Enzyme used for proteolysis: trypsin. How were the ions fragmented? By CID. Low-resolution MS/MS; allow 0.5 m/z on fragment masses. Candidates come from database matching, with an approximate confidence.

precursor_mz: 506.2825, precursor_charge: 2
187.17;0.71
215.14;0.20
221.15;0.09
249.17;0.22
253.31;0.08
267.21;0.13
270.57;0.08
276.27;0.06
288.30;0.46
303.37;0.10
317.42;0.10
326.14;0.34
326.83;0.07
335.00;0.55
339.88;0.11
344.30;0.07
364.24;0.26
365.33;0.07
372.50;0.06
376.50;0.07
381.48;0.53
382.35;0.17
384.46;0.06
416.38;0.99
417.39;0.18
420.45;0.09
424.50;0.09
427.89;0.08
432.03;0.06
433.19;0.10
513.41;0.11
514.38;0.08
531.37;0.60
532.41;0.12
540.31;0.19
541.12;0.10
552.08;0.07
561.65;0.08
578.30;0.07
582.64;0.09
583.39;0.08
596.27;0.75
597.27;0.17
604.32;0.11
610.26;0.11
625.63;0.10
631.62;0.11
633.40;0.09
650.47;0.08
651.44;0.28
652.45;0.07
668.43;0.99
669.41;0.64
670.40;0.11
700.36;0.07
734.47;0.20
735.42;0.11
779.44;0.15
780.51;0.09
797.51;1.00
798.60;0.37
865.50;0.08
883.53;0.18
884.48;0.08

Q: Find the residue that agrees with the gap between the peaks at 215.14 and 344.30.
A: The step is 129.16; glutamate (E) has residue mass 129.04 and matches it.

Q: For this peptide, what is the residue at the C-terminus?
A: Lysine, written K.

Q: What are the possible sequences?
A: TIEHDLRK
Match confidence: 99%

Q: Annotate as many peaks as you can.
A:
a2	187.17
b2	215.14
y2	303.37
b3-H2O	326.14
y5++	335.00
b3	344.30
y3	416.38
y3 isotope	417.39
y4	531.37
y4 isotope	532.41
b5-H2O	578.30
b5	596.27
b5 isotope	597.27
y5-NH3	651.44
y5-NH3 isotope	652.45
y5	668.43
y6-H2O	779.44
y6-H2O isotope	780.51
y6	797.51
y6 isotope	798.60
b7	865.50

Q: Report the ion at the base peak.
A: At m/z 797.51 the ion is y6, which denotes the last 6 residues (EHDLRK), charge 1+.

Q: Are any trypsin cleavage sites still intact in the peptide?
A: 1, on the C-terminal side of R7.